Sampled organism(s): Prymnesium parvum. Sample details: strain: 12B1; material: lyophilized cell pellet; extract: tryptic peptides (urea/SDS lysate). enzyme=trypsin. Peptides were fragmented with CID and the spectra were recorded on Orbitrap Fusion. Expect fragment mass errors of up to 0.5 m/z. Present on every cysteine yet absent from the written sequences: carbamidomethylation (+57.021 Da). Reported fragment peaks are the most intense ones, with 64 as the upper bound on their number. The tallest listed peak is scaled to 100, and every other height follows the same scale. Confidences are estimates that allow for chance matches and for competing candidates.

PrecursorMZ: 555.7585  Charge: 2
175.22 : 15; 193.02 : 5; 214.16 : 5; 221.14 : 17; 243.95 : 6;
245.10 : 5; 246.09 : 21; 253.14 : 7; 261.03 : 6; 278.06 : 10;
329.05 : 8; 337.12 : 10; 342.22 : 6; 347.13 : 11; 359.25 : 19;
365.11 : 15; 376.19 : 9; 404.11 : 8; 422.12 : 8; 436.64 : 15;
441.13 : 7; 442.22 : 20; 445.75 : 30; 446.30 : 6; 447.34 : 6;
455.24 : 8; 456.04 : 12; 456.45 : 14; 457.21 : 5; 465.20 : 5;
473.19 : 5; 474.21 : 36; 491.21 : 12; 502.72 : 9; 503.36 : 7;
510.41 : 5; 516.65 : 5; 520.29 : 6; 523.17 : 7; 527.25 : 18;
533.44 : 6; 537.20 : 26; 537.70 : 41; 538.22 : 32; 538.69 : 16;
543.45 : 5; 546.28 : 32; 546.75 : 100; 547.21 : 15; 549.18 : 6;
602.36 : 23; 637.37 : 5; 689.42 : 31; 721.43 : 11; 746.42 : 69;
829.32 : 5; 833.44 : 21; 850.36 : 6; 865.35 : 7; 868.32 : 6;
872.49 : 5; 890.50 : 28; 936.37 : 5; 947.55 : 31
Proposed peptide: YGGSGSQDLAR, 99%
Calculated monoisotopic mass: 1109.5102 Da | Precursor error: -6.9 ppm | Share of listed intensity explained: 56% | Protein: BAAT/Acyl-CoA thioester hydrolase C-terminal domain-containing protein (AB1Y20_020829, A0AB34JVT1) | Residues: 312-322 | Observed mass: 1109.502 Da
Peak assignments:
m/z 175.22: y1+
m/z 246.09: y2+
m/z 359.25: y3+
m/z 474.21: y4+
m/z 602.36: y5+
m/z 689.42: y6+
m/z 746.42: y7+
m/z 833.44: y8+
m/z 890.50: y9+
m/z 445.75: y9++
m/z 947.55: y10+
m/z 221.14: b2+
m/z 278.06: b3+
m/z 365.11: b4+
m/z 422.12: b5+
m/z 637.37: b7+
m/z 865.35: b9+
m/z 936.37: b10+
m/z 342.22: y3-NH3+
m/z 872.49: y9-H2O+
m/z 347.13: b4-H2O+
m/z 404.11: b5-H2O+
m/z 491.21: b6-H2O+
m/z 337.12: a4+
m/z 546.75: precursor-H2O++